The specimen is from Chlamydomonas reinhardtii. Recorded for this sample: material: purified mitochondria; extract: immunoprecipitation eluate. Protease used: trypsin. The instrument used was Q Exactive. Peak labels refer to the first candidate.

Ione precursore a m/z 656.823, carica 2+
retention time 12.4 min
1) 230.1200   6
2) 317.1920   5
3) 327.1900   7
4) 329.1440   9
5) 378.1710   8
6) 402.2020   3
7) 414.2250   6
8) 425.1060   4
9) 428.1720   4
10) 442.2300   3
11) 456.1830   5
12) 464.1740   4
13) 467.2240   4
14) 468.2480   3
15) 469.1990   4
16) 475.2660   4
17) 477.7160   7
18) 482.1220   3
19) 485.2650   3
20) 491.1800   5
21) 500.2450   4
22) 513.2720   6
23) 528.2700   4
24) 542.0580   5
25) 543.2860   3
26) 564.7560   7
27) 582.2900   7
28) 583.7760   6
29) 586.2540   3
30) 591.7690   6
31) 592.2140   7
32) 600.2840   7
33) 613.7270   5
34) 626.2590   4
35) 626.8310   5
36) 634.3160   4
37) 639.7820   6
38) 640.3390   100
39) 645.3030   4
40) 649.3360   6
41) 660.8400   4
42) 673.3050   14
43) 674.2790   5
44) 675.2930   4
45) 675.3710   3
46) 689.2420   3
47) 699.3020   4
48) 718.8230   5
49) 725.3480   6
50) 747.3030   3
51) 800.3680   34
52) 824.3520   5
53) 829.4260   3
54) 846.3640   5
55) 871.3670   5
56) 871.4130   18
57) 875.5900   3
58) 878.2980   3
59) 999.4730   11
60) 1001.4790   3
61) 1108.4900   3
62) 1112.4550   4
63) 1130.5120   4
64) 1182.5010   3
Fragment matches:
640.3390 → y6
800.3680 → y7
871.4130 → y8
673.3050 → b6
999.4730 → y9
329.1440 → internal-AEQ
600.2840 → y11^2
564.7560 → y10^2
591.7690 → y11-NH3^2
513.2720 → b5
317.1920 → y3
645.3030 → a6
500.2450 → y9^2
543.2860 → y5
442.2300 → b4
1182.5010 → y11-NH3
Sequence: IAEQAC(cam)PPEAAR
Conf.: 0.99
Could also be: -
Protein: Dynamin-related GTPase (CHLRE_17g724150v5, A0A2K3CQI1); Taxon: Chlamydomonas reinhardtii; Order taken from the database: P8-E9, A10-R12